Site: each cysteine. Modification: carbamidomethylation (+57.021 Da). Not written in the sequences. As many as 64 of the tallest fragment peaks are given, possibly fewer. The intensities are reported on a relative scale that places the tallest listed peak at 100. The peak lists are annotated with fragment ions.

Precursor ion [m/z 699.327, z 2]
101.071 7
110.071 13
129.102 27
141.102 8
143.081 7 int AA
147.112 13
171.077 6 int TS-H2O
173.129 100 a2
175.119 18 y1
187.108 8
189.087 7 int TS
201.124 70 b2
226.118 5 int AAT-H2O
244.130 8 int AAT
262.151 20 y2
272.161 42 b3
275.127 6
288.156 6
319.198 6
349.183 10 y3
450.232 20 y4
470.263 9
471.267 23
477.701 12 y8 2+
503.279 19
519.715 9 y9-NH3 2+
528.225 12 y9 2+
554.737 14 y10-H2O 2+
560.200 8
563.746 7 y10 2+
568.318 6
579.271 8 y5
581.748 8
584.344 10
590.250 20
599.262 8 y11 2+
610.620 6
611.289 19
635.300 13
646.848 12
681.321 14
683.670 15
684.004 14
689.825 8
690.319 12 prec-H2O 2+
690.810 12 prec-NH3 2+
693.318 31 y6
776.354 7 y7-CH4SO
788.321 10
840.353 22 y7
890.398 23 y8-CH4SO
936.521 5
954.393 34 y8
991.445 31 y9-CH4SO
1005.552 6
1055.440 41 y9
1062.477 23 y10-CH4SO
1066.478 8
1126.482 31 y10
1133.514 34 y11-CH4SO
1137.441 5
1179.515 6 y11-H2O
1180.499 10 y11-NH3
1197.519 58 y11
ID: TVAATNM[Oxidation]NETSSR
Confidence: highly likely
Modifications: oxidation on M7
Formula: C53H92N18O24S
Theoretical neutral mass: 1396.6253 Da
Cleavages seen: 11 of 12
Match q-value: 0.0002

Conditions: Organism of origin: Homo sapiens. Whole cell lysates pulled down with anti-Flag affinity gel; eluates run on SDS-PAGE, Coomassie-stained, all bands excised and in-gel digested; LC-MS/MS on Q Exactive HF; proteins searched against human UniProt at 1% FDR. Sample conditions: material: cells; extract: anti-Flag immunoprecipitation. Cleavage enzyme: trypsin. Setup: Q Exactive HF, HCD.